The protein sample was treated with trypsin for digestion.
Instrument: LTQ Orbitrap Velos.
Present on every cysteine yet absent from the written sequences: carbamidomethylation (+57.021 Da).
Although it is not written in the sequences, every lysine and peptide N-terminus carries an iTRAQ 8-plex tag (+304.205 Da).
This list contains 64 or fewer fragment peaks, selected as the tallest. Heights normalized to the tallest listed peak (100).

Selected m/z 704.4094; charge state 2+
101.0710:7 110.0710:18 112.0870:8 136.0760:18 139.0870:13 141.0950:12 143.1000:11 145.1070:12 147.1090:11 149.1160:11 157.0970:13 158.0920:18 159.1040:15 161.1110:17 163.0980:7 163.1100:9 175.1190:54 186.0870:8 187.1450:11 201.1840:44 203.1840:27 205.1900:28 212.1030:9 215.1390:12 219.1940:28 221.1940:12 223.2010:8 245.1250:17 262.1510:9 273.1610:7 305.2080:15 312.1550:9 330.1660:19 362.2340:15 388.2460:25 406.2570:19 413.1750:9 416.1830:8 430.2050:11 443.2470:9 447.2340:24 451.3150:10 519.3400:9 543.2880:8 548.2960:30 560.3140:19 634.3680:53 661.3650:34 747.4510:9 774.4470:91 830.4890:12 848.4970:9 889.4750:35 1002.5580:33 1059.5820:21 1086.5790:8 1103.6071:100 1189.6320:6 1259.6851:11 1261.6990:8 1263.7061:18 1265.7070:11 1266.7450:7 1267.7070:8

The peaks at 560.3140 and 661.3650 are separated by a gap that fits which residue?
A gap of 101.0510 fits threonine (T), residue mass 101.0477.

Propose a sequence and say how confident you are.
TLDITLGQSR 99%

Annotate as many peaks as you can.
mz,ion
101.0710,imm(Q)
112.0870,imm(R-17)
158.0920,y1-17
175.1190,y1
245.1250,y2-17
262.1510,y2
312.1550,int(DIT-18)
330.1660,int(DIT)
406.2570,b1
430.2050,y4-17
443.2470,int(LDIT)
447.2340,y4
519.3400,b2
543.2880,y5-17
560.3140,y5
634.3680,b3
661.3650,y6
747.4510,b4
774.4470,y7
830.4890,b5-18
848.4970,b5
889.4750,y8
1002.5580,y9

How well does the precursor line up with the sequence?
Since the calculated m/z is 704.4091, the error works out to +0.5 ppm.

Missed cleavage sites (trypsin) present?
No missed sites.